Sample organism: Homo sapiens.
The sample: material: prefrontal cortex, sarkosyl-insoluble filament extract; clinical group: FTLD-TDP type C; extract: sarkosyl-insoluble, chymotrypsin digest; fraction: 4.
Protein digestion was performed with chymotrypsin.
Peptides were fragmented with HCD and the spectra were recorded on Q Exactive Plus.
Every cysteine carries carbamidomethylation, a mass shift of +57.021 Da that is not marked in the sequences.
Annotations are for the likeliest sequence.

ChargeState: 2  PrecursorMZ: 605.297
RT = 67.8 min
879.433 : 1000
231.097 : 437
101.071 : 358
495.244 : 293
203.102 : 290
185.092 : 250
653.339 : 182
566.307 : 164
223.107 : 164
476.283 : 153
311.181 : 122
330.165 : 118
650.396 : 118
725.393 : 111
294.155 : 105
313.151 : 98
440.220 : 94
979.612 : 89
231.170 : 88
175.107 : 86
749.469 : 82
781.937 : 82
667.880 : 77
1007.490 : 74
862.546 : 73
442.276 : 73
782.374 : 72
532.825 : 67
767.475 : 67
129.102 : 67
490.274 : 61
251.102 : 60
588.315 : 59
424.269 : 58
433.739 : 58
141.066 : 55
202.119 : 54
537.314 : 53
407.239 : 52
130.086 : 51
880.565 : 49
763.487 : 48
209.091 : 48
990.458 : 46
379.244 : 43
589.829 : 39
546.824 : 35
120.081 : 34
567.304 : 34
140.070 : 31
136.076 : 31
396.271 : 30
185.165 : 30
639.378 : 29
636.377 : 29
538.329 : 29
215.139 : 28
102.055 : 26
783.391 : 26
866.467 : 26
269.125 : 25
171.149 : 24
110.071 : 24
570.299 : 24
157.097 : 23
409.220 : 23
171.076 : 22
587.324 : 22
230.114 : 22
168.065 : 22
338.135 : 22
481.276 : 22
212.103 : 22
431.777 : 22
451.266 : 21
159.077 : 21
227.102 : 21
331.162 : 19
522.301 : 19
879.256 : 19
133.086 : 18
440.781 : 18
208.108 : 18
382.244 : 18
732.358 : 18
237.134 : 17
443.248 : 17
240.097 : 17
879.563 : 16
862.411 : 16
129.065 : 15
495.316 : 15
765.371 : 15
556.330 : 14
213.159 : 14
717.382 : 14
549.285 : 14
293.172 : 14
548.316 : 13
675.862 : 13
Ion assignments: imm Q (101.071) | imm E (102.055) | imm F (120.081) | a2 (175.107) | b2-H2O (185.092) | b2 (203.102) | y2 (313.151) | b3 (331.162) | y7++ (440.220) | y8-H2O++ (495.244) | y4-NH3 (549.285) | y4 (566.307) | y5 (653.339) | y6 (782.374) | y7-NH3 (862.411) | y7 (879.433) | y8-NH3 (990.458) | y8 (1007.490)
Peptide matches:
1) TTQPESPRFF, 0.99
Modified residues: none
Share of listed intensity explained: 44%
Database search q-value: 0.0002
Protein's organism: Homo sapiens
Measured neutral mass: 1208.579 Da
Residues whose order the peaks leave open: P7-R8
Another precursor seems to contribute: TEVLKTHGLLV, 2+, precursor 605.36. Ions: b2 (231.097) | y2 (231.170) | b3 (330.165) | b4 (443.248) | y5 (538.329) | y6 (639.378) | y7 (767.475) | b8 (866.467)